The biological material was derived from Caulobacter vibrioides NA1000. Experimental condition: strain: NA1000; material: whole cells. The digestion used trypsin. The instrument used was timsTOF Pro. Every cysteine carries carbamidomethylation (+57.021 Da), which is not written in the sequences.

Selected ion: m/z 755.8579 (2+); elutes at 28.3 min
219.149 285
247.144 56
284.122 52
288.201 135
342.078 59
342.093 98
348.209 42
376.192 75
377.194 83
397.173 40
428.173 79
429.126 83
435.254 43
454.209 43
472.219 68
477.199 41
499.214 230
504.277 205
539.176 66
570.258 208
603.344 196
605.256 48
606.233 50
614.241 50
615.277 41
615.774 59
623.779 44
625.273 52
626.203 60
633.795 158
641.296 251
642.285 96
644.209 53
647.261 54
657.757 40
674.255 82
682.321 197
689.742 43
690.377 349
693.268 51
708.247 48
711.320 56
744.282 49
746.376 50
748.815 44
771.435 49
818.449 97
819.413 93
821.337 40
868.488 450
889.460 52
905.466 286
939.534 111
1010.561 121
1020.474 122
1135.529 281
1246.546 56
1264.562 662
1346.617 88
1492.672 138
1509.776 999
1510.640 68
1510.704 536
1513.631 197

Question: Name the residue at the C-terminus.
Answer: The residue is arginine (R).

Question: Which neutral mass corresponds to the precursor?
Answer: 1509.701 Da, the result of (m/z minus 1.00728) times 2.

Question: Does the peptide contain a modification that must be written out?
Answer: Yes, as follows: deamidation on N4.

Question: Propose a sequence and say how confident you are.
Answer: FVEN(deam)DSQSVTDIR
Chance of being right: 0.95

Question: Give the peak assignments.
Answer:
- 1264.562: y(11)
- 1510.704: parent
- 690.377: y(6)
- 905.466: y(8)
- 219.149: a(2)
- 1135.529: y(10)
- 504.277: y(4)
- 682.321: y(12)^2+
- 603.344: y(5)
- 288.201: y(2)
- 818.449: y(7)
- 1346.617: y(12)-NH3
- 376.192: b(3)
- 1246.546: y(11)-H2O
- 247.144: b(2)
- 693.268: b(6)
- 606.233: b(5)
- 623.779: y(11)-H2O^2+
- 821.337: b(7)

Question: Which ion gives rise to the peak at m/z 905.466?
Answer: Peak at m/z 905.466, assigned y(8): the last 8 residues (SQSVTDIR), charge 1+.